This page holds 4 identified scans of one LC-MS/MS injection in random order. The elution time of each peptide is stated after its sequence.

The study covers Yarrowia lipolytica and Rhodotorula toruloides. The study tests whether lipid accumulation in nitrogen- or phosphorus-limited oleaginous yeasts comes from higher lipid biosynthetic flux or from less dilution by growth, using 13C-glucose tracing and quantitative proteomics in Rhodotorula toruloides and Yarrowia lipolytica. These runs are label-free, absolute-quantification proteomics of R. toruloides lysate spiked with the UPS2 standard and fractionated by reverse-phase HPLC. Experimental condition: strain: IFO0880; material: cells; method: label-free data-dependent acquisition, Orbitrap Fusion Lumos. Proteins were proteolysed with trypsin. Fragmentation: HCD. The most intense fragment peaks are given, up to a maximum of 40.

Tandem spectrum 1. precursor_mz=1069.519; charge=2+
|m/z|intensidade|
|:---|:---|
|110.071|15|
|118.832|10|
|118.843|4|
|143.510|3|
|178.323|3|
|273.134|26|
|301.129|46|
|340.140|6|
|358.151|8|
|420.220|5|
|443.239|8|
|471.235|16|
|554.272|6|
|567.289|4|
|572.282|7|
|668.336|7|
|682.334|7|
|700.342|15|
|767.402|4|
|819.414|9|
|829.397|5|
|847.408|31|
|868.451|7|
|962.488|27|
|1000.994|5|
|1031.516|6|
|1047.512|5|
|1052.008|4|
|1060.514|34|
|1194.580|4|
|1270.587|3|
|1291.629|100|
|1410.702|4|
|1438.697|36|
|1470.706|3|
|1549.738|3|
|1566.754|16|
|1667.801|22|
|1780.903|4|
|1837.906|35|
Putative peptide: HYGLTQFPYYTVTFGTSR
How sure: 0.99
Annotation: imm(H) 110.071 | a2 273.134 | b2 301.129 | b3-H2O 340.140 | b3 358.151 | y4 420.220 | a4 443.239 | b4 471.235 | b9 2+ 554.272 | y5 567.289 | b5 572.282 | y6 668.336 | b6-H2O 682.334 | b6 700.342 | y7 767.402 | a7 819.414 | b7-H2O 829.397 | b7 847.408 | y8 868.451 | y17 2+ 1000.994 | y9 1031.516 | precursor-H2O 2+ 1060.514 | y10 1194.580 | b10 1270.587 | y11 1291.629 | y12 1438.697 | b12 1470.706 | y13-NH3 1549.738 | y13 1566.754 | y14 1667.801 | y15 1780.903 | y16 1837.906
Elution time: 74.9 minutes

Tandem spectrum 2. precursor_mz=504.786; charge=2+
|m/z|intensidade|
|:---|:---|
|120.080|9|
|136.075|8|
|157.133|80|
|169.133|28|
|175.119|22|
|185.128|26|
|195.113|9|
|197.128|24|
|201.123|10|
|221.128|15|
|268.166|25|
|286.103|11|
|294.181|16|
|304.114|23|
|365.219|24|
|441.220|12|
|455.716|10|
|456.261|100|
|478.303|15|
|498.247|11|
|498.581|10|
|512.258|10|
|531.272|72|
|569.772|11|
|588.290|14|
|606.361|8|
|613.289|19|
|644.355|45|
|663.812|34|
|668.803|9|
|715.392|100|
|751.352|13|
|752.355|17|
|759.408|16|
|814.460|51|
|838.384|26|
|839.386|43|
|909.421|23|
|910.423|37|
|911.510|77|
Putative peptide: PPVAIGAPMR
How sure: 0.99
Annotation: int. AI-CO 157.133 | int. PV-CO 169.133 | y1 175.119 | int. AI 185.128 | b2 195.113 | int. PV 197.128 | int. PVA 268.166 | b3 294.181 | b4 365.219 | y9 2+ 456.261 | b5 478.303 | y5 531.272 | b7 606.361 | y6 644.355 | y7 715.392 | y8 814.460 | y9 911.510
Elution time: 64.4 minutes

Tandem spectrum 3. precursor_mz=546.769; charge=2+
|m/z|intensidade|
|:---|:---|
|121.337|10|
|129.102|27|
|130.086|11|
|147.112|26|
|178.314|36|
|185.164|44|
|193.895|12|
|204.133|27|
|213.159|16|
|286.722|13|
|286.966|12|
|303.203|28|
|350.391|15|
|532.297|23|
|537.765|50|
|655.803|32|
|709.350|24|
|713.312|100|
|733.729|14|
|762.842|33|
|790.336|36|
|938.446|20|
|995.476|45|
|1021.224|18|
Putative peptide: PGTQYQDVGK
How sure: 0.99
Annotation: y1-H2O 129.102 | y1-NH3 130.086 | y1 147.112 | y2 204.133 | y3 303.203 | precursor-H2O 2+ 537.765 | y6 709.350 | b7 790.336 | y8 938.446 | y9 995.476
Elution time: 19.3 minutes

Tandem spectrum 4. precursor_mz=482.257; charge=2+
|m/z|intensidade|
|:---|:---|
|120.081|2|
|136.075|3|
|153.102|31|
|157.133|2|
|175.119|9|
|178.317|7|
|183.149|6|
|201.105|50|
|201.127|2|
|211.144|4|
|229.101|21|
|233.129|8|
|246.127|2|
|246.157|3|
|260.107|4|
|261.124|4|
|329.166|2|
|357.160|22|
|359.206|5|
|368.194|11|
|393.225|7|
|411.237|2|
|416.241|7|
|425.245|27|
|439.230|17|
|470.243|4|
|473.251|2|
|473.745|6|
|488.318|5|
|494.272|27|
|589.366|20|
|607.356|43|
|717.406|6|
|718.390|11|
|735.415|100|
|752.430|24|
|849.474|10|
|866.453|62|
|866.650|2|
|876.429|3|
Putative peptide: PMQLTFAR
How sure: 0.99
Annotation: imm(F) 120.081 | y1 175.119 | a2 201.105 | b2 229.101 | y2 246.157 | int. MQ 260.107 | a3 329.166 | b3 357.160 | y6-H2O 2+ 359.206 | y3 393.225 | b4 470.243 | precursor-H2O 2+ 473.251 | precursor-NH3 2+ 473.745 | y4 494.272 | y5 607.356 | y6-H2O 717.406 | y6-NH3 718.390 | y6 735.415 | y7 866.453
Elution time: 51.2 minutes